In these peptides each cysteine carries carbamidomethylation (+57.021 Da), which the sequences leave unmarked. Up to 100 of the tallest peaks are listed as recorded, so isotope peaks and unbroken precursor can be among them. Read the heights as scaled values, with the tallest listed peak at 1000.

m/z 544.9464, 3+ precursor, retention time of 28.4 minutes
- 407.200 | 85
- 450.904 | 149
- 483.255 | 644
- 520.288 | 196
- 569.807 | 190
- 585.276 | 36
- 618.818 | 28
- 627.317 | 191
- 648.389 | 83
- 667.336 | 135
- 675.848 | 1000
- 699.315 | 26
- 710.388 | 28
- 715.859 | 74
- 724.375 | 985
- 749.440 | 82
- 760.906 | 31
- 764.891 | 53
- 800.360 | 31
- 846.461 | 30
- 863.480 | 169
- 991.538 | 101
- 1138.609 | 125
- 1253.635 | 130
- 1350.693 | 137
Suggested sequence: NAPPDFQNTKLMTR
Posterior probability: 0.99
Modifications: none
Elemental formula: C70H113N21O22S
Theoretical neutral mass: 1631.8090 Da
Precursor mass error: +5.1 ppm
Share of listed intensity explained: 94%
Bond coverage: 9 of 13
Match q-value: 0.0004
Residues the ladder does not order: N1-A2, L11-R14
Peaks accounted for:
675.85	y(11)++
724.38	y(12)++
483.26	y(12)+++
520.29	y(4)+
627.32	y(10)++
569.81	y(9)++
863.48	y(7)+
450.90	y(11)+++
1350.69	y(11)+
667.34	y(11)-NH3++
1253.64	y(10)+
1138.61	y(9)+
991.54	y(8)+
648.39	y(5)+
749.44	y(6)+
715.86	y(12)-NH3++
846.46	y(7)-NH3+
699.32	int. PPDFQN

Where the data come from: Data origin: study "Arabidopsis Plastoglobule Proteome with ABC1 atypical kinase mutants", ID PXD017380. Sample origin: Arabidopsis thaliana. Experimental condition: strain: Col-0; time: 2.5 weeks growth; medium: soil, 16 hour photoperiod. Cleaved with trypsin. Run on Q Exactive.